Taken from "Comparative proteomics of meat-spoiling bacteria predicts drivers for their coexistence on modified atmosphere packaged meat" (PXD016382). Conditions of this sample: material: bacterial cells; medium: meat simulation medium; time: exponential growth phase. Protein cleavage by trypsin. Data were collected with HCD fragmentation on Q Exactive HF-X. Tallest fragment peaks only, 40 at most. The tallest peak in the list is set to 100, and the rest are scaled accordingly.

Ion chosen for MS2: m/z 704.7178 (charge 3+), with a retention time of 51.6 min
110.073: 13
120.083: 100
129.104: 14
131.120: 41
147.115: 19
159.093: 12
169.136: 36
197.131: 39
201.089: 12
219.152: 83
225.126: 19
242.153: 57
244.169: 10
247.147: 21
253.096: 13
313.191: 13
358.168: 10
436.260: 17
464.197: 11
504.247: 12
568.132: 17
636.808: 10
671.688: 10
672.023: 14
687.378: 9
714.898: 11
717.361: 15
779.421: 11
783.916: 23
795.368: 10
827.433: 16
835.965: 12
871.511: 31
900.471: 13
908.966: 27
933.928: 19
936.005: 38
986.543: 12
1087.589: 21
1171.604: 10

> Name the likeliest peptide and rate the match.
LQAELEDLITN[Deamidated]QRPEITK
Match probability: 0.99

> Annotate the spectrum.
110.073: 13 none
120.083: 100 none
129.104: 14 y1-H2O
131.120: 41 none
147.115: 19 y1
159.093: 12 none
169.136: 36 none
197.131: 39 none
201.089: 12 none
219.152: 83 none
225.126: 19 b2-NH3
242.153: 57 b2
244.169: 10 none
247.147: 21 none
253.096: 13 none
313.191: 13 b3
358.168: 10 int. LED
436.260: 17 y7²⁺
464.197: 11 none
504.247: 12 none
568.132: 17 none
636.808: 10 none
671.688: 10 none
672.023: 14 none
687.378: 9 none
714.898: 11 y12²⁺
717.361: 15 none
779.421: 11 y13²⁺
783.916: 23 none
795.368: 10 none
827.433: 16 none
835.965: 12 y14²⁺
871.511: 31 y7
900.471: 13 none
908.966: 27 none
933.928: 19 none
936.005: 38 y16²⁺
986.543: 12 y8
1087.589: 21 y9
1171.604: 10 none

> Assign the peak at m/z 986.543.
The peak at m/z 986.543 belongs to y8, i.e. the last 8 residues (NQRPEITK), charge 1+.

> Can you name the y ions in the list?
y1, y7, y8, y9, y12, y13, y14 and y16.